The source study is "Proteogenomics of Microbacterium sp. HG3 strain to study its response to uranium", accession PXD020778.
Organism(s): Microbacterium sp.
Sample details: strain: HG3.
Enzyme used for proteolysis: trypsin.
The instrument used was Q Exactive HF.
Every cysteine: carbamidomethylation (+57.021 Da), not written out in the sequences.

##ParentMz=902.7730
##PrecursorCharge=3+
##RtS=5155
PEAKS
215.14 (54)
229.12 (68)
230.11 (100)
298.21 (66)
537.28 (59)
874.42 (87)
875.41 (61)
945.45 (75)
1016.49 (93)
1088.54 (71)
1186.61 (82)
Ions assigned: 215.14 int(LT), 229.12 int(EV), 230.11 int(TQ), 298.21 b3+, 537.28 y4+, 874.42 y7+, 945.45 y8+, 1016.49 y9+, 1186.61 y11+
Match: LALTQLTDETAM(+15.99)SEVAAAAEHYAQR [good]
Modified residues: oxidation on M12
Molecular formula: C114H184N32O42S
Intensity explained: 84%
Bonds covered: 6 of 24
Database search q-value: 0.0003
Measured neutral mass: 2705.297 Da
Residues the ladder does not order: L1-L3, T4-E14, V15-A16, A19-H21, Y22-R25